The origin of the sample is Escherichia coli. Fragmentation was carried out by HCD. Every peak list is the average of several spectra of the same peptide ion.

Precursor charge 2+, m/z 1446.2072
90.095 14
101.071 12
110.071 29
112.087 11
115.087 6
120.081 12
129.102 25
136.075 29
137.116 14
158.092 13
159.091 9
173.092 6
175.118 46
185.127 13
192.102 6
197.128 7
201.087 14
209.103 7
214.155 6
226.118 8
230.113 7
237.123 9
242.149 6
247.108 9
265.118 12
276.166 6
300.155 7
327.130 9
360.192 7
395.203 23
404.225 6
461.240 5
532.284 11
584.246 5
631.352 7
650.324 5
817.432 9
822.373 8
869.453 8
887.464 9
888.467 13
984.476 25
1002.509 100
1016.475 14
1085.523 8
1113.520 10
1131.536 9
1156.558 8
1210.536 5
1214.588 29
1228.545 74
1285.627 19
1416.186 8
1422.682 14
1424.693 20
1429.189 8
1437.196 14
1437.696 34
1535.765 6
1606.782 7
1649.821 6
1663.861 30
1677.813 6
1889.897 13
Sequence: YTITFSRDEDKLHAPDNAWVQQTR
Est. probability: 99%
Other possibilities: nothing close
Mods: none
Elemental formula: C127H191N37O41
Theoretical neutral mass: 2890.3998 Da
Share of listed intensity explained: 74%
Bonds covered: 17 of 23
Species: Escherichia coli
Order not shown by the fragments: Y1-T2, I3-R7, P15-D16
Annotated peaks: 101.071 Imm-Q, 110.071 Imm-H, 112.087 Imm-R-NH3, 120.081 Imm-F, 136.075 Imm-Y, 158.092 y1-NH3, 159.091 Imm-W, 175.118 y1, 209.103 int. HA, 230.113 int. QT, 237.123 a2, 247.108 b2-H2O, 265.118 b2, 276.166 y2, 327.130 int. PDN, 360.192 b3-H2O, 404.225 y3, 461.240 b4-H2O, 532.284 y4, 584.246 int. PDNAW, 631.352 y5, 817.432 y6, 869.453 b7, 888.467 y7, 984.476 b8, 1002.509 y8, 1085.523 a9, 1113.520 b9, 1210.536 b10-H2O, 1214.588 y10, 1228.545 b10, 1285.627 y11, 1422.682 y12, 1437.196 p-H2O++, 1437.696 p-NH3++, 1535.765 y13, 1606.782 b13, 1649.821 a14, 1663.861 y14, 1677.813 b14, 1889.897 b16